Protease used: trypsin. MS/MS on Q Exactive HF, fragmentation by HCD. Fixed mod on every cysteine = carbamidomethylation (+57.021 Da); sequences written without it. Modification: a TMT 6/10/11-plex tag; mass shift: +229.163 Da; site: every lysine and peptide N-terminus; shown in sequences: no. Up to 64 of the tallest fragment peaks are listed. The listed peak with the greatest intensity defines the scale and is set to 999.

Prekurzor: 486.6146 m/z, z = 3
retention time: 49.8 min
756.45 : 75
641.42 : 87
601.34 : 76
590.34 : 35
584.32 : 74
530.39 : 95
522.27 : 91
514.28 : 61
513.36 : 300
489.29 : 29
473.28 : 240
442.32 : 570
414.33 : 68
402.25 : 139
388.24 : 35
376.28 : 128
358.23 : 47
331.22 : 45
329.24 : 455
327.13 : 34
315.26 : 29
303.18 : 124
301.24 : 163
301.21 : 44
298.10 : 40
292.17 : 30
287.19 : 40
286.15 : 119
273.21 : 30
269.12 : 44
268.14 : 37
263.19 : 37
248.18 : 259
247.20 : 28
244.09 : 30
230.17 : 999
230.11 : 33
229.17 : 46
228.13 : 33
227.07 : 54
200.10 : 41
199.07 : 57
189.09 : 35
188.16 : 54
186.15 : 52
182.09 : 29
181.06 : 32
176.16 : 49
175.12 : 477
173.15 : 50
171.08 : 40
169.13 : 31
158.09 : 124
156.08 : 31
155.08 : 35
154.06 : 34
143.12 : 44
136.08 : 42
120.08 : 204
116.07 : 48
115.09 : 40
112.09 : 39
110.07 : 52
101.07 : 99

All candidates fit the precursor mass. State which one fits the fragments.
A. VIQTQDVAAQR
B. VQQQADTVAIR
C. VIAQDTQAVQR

C - VIAQDTQAVQR.

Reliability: 0.99
Labelled peaks:
- 101.07: immonium Q
- 112.09: immonium R-NH3
- 158.09: y1-NH3
- 175.12: y1
- 200.10: internal AQ
- 228.13: internal VQ
- 230.11: internal TQ
- 230.17: tag ion
- 244.09: internal QD
- 286.15: y2-NH3
- 301.24: a1
- 303.18: y2
- 329.24: b1
- 402.25: y3
- 414.33: a2
- 442.32: b2
- 473.28: y4
- 513.36: b3
- 584.32: y5-NH3
- 601.34: y5
- 641.42: b4
- 756.45: b5